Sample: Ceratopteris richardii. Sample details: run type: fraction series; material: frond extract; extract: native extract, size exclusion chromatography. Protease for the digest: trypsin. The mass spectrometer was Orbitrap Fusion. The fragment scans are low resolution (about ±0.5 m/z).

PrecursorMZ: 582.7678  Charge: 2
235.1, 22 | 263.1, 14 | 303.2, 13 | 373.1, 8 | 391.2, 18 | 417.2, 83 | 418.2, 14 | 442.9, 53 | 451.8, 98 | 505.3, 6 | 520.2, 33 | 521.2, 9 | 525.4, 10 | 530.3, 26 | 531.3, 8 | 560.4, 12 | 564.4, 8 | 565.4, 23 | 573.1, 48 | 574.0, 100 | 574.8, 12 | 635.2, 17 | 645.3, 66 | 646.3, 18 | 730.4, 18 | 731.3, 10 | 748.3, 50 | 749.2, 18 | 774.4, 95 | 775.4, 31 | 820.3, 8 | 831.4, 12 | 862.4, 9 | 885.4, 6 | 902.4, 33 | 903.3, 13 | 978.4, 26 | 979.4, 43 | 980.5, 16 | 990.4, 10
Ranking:
1. DFQEDINQR | 0.99
Modified residues: none | Chemical formula: C48H73N15O19 | Calculated monoisotopic mass: 1163.5207 Da | Precursor error: +0.3 ppm | Share of listed intensity explained: 76% | Backbone bonds with an ion: 8 of 8 | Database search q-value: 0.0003
Labelled peaks: 235.1 = a2; 263.1 = b2; 303.2 = y2; 373.1 = b3-H2O; 391.2 = b3; 417.2 = y3; 418.2 = y3 13C; 451.8 = y7++; 520.2 = b4; 521.2 = b4 13C; 525.4 = y8++; 530.3 = y4; 531.3 = y4 13C; 574.0 = p-H2O++; 635.2 = b5; 645.3 = y5; 646.3 = y5 13C; 730.4 = b6-H2O; 731.3 = b6-H2O 13C; 748.3 = b6; 749.2 = b6 13C; 774.4 = y6; 775.4 = y6 13C; 862.4 = b7; 885.4 = y7-NH3; 902.4 = y7; 903.3 = y7 13C; 990.4 = b8